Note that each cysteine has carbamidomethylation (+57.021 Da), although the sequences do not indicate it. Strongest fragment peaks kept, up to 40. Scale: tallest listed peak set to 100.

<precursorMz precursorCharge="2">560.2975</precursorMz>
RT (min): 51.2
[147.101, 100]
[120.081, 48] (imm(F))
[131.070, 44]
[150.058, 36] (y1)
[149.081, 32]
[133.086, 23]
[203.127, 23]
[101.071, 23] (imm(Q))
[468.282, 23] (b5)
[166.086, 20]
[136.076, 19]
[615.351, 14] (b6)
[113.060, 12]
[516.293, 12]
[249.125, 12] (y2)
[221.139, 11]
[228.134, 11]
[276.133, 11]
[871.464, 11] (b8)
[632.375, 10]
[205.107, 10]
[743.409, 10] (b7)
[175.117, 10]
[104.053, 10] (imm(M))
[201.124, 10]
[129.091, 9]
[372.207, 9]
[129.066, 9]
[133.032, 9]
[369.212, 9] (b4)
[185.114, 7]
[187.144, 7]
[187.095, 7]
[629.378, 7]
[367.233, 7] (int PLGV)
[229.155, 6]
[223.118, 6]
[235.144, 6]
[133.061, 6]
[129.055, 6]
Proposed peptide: TPLGVFQQVM
How sure: 99%
Chemical formula: C51H82N12O14S; Matched intensity: 31%; Bond coverage: 6 of 9; Observed mass: 1118.580 Da; Specificity: one end was not made by the enzyme

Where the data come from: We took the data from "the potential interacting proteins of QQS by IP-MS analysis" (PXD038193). This sample is of Arabidopsis thaliana origin. The sample: material: anthers; time: flower stage 12-15; genotype: QQS overexpression (35S:QQS-GFP); extract: anti-GFP immunoprecipitation. The digesting enzyme was trypsin. Instrument used: LTQ. Fragmentation used: HCD.